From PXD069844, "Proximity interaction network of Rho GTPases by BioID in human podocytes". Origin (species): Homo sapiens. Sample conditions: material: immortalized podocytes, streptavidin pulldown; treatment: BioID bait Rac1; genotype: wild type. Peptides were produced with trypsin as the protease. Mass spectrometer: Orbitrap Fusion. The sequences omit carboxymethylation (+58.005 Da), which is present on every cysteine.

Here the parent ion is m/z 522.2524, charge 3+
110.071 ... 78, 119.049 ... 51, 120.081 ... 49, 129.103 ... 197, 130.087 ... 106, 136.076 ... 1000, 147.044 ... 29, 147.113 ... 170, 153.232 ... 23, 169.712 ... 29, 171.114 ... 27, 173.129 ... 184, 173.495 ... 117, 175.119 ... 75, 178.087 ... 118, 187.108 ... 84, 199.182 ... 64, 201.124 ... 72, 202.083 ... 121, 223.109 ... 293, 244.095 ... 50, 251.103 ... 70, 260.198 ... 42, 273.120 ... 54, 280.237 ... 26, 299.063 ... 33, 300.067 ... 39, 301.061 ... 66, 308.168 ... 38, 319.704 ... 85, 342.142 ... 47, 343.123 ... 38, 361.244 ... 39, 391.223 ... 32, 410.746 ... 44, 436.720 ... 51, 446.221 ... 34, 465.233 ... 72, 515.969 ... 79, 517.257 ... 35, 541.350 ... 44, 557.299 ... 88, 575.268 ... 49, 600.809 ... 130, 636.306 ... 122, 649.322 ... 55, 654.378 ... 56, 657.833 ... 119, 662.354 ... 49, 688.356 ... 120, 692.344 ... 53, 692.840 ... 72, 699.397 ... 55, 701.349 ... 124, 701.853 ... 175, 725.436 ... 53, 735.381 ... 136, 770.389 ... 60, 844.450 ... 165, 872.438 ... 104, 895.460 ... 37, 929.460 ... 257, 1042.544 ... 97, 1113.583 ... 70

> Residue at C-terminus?
Lysine (K)

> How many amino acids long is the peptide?
A total of 14 residues.

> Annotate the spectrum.
110.071 [immonium H] | 129.103 [y1-H2O] | 130.087 [y1-NH3] | 136.076 [immonium Y] | 147.113 [y1] | 171.114 [int(LG)] | 202.083 [int(SN)] | 223.109 [a2] | 251.103 [b2] | 260.198 [y2] | 273.120 [int(NSA)] | 361.244 [y3] | 436.720 [y7²⁺] | 465.233 [b9²⁺] | 557.299 [y10²⁺] | 600.809 [y11²⁺] | 636.306 [b6] | 649.322 [y12-NH3²⁺] | 657.833 [y12²⁺] | 692.344 [y13-H2O²⁺] | 692.840 [y13-NH3²⁺] | 701.349 [y13²⁺] | 701.853 [y13²⁺ 13C] | 735.381 [y6] | 872.438 [y7] | 929.460 [b9] | 1042.544 [y9] | 1113.583 [y10]

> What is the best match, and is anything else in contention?
* YSNSALGHVNCTIK | 0.99

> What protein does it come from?
Reticulon-4 (RTN4, Q9NQC3), residues 1091 to 1104.

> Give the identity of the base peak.
The ion immonium Y gives the peak at m/z 136.076; it corresponds to the immonium ion of tyrosine.